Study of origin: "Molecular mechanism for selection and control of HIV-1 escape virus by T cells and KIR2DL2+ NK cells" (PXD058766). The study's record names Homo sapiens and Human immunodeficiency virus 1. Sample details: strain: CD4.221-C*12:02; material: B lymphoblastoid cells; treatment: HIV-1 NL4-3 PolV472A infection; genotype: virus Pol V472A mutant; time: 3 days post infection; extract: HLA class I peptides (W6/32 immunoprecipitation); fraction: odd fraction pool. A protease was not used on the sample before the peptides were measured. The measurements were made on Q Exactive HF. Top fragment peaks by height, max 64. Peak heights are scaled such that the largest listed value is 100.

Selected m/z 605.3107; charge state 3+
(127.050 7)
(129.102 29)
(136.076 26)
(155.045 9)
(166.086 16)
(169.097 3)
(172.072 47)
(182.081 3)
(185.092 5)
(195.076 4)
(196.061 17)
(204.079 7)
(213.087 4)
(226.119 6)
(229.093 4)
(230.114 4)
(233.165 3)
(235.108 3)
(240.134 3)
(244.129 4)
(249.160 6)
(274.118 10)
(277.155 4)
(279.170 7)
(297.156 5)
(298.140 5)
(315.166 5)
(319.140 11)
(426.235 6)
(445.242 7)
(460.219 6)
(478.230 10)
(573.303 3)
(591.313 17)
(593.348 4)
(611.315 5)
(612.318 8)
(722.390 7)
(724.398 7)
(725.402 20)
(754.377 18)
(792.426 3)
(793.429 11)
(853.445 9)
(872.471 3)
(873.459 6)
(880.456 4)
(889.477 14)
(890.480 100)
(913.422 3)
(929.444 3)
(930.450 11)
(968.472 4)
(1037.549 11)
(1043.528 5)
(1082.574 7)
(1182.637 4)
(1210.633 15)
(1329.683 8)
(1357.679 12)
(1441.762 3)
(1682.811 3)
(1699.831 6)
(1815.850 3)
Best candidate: ADKYLYVDKNFINNP (99%)
PTMs: none; Explained intensity: 22%; Bonds covered: 8 of 14; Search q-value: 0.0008; Organism: Homo sapiens; Observed mass: 1812.910 Da; Residues the ladder does not order: A1-K3, K9-F11, I12-N13, N14-P15
Annotated peaks:
136.08: Y immonium
213.09: y2-NH3
230.11: y2
297.16: b3-H2O
298.14: b3-NH3
315.17: b3
460.22: b4-H2O
478.23: b4
573.30: b5-H2O
591.31: b5
754.38: b6
853.45: b7
968.47: b8
1329.68: a11
1357.68: b11
Probably co-isolated: GNFPAEKGQLF, 2+, precursor 604.31. Ions: y1 166.09, b2 172.07, y2 279.17, b3 319.14, y7 792.43, y8 889.48, b9 929.44